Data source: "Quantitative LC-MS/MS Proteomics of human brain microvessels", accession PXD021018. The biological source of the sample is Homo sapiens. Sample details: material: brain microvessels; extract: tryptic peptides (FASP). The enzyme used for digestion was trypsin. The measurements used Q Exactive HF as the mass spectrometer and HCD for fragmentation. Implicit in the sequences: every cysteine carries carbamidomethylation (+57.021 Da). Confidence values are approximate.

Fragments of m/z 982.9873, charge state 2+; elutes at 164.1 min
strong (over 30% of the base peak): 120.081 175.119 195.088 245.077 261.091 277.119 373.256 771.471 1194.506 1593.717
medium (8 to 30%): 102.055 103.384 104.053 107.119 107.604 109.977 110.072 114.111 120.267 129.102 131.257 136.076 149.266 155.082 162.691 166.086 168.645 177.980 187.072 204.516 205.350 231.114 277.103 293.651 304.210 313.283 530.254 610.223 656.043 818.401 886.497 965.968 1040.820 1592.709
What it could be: {"GHYTEGAELVDAVLDVVR with a sodium ion in place of a proton (+21.982 Da); the site is not settled": 0.40}
Measured neutral mass: 1963.960 Da
Fragment annotation: 102.055: imm(E), 110.072: imm(H), 136.076: imm(Y), 175.119: y1, 187.072: int DA, 195.088: b2, 373.256: y3, 610.223: b5, 771.471: y7, 886.497: y8, 1194.506: b11, 1592.709: b15, 1593.717: b15 isotope